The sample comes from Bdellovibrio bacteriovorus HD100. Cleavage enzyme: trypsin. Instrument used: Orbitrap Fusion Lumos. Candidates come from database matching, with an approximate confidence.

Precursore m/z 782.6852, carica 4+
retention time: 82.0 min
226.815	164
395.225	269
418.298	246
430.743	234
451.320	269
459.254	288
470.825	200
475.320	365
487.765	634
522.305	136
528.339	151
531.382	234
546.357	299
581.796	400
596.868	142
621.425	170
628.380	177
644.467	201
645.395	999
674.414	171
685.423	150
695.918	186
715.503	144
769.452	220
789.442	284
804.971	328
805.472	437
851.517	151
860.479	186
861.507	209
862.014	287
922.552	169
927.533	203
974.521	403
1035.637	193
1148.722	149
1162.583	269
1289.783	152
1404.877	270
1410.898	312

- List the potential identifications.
  [TMTpro]-GIAQDAGGMGLMIAFTPHDGK[TMTpro]K[TMTpro] [0.99]

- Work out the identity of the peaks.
  451.320 = y1 | 470.825 = y3++ | 475.320 = b2 | 528.339 = y4++ | 546.357 = b3 | 596.868 = y5++ | 645.395 = y6++ | 674.414 = b4 | 695.918 = y7++ | 769.452 = y8++ | 789.442 = b5 | 804.971 = y9++ | 805.472 = y9++ 13C | 860.479 = b6 | 861.507 = y10++ | 862.014 = y10++ 13C | 974.521 = b8 | 1162.583 = b10 | 1289.783 = y6

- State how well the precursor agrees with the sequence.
  The m/z calculates to 782.6858, so the error is -0.7 ppm.

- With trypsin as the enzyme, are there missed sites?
  1; cleavage was missed after K21.

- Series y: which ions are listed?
  y1, y3, y4, y5, y6, y7, y8, y9 and y10.